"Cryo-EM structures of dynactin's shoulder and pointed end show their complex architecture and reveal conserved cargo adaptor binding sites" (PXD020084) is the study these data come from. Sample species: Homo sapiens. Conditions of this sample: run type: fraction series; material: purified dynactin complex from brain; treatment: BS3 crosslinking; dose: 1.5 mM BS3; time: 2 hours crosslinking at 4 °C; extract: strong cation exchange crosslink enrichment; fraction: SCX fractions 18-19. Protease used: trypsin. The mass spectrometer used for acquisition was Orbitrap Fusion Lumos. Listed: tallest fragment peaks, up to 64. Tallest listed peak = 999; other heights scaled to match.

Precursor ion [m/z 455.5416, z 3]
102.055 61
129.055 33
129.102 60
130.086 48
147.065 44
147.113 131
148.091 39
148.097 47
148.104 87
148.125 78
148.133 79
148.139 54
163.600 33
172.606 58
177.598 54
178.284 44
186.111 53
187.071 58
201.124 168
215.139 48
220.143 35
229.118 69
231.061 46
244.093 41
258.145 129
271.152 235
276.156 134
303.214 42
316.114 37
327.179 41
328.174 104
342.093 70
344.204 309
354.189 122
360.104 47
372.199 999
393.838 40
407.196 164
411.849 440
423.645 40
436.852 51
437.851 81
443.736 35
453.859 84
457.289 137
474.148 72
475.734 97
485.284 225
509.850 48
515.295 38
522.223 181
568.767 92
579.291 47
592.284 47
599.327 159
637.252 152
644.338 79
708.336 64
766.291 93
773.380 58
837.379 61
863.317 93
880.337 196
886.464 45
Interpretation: RNTLNEDDMEK (near certain)
Mods: none
Error: -0.6 ppm
Share of listed intensity explained: 60%
Bond coverage: 9 of 10
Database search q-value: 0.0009
Source protein: HEAT repeat-containing protein 5B (HEATR5B, Q9P2D3)
Protein's organism: Homo sapiens
Neutral mass: 1363.603 Da
Peak labels:
ion	m/z
E immonium	102.06
y1-18	129.10
y1-17	130.09
y1	147.11
b3-18^2	177.60
TL internal	215.14
DD internal	231.06
NE internal	244.09
y2-18	258.15
b2	271.15
y2	276.16
EDD-18 internal	342.09
a3	344.20
b3-18	354.19
EDD internal	360.10
b3	372.20
y3	407.20
a4	457.29
NEDD internal	474.15
b4	485.28
y4	522.22
b5	599.33
y5	637.25
y6	766.29
y7-17	863.32
y7	880.34